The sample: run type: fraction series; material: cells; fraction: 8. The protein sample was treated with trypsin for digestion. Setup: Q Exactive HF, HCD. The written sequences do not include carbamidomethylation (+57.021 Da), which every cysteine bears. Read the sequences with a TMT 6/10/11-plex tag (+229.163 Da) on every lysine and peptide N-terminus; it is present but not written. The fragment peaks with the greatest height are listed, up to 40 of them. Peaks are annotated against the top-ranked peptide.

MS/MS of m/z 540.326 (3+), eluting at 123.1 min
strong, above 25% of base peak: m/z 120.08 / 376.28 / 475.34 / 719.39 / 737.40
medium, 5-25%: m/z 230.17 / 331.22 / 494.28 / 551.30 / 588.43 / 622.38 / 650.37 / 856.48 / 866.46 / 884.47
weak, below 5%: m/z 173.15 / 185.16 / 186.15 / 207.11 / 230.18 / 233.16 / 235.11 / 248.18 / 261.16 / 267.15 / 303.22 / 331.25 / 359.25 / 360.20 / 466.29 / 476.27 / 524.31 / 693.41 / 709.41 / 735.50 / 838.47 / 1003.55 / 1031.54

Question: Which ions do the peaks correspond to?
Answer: 376.28 (y1 +K); 475.34 (y2 +V); 588.43 (y3 +L); 735.50 (y4 +F); 331.22 (b1 +T); 494.28 (b2 +Y); 551.30 (b3 +G); 650.37 (b4 +V); 737.40 (b5 +S); 884.47 (b6 +F); 1031.54 (b7 +F); 359.25 (y1-NH3); 476.27 (b2-H2O); 719.39 (b5-H2O); 866.46 (b6-H2O); 303.22 (a1); 466.29 (a2); 622.38 (a4); 709.41 (a5); 856.48 (a6); 1003.55 (a7); 207.11 (int SF-CO); 233.16 (int FL-CO); 235.11 (int SF); 261.16 (int FL); 120.08 (imm(F)); 230.17 (intact tag)

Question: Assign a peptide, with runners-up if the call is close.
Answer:
* TYGVSFFLVK (prob. 99%)

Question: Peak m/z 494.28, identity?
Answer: m/z 494.28 is due to b2, that is, the first 2 residues (TY), charge 1+.